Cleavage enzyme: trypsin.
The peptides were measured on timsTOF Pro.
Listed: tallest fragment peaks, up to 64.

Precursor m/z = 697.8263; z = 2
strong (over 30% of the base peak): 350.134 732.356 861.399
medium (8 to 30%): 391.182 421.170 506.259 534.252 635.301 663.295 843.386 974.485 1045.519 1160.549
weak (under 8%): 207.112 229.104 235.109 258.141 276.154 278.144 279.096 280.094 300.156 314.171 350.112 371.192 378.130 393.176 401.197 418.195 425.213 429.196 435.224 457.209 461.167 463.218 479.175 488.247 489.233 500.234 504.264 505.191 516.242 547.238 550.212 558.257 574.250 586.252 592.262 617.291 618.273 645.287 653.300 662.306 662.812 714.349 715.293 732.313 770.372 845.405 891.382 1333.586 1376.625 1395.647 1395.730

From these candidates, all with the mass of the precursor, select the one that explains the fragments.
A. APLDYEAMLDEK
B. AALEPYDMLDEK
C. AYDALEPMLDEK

Result: C, AYDALEPMLDEK. Matched b and y ion counts: 7 for A, 7 for B and 16 for C.

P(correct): 99%
Explained peaks: 276.154: y2, 391.182: y3, 504.264: y4, 635.301: y5, 732.356: y6, 861.399: y7, 974.485: y8, 1045.519: y9, 1160.549: y10, 662.306: y11++, 235.109: b2, 350.134: b3, 421.170: b4, 534.252: b5, 663.295: b6, 891.382: b8, 258.141: y2-H2O, 617.291: y5-H2O, 618.273: y5-NH3, 714.349: y6-H2O, 843.386: y7-H2O, 653.300: y11-H2O++, 516.242: b5-H2O, 645.287: b6-H2O, 207.112: a2, 393.176: a4, 506.259: a5, 279.096: YD internal, 300.156: DAL internal, 314.171: ALE internal, 429.196: DALE internal, 457.209: PMLD internal, 463.218: YDAL internal, 586.252: PMLDE internal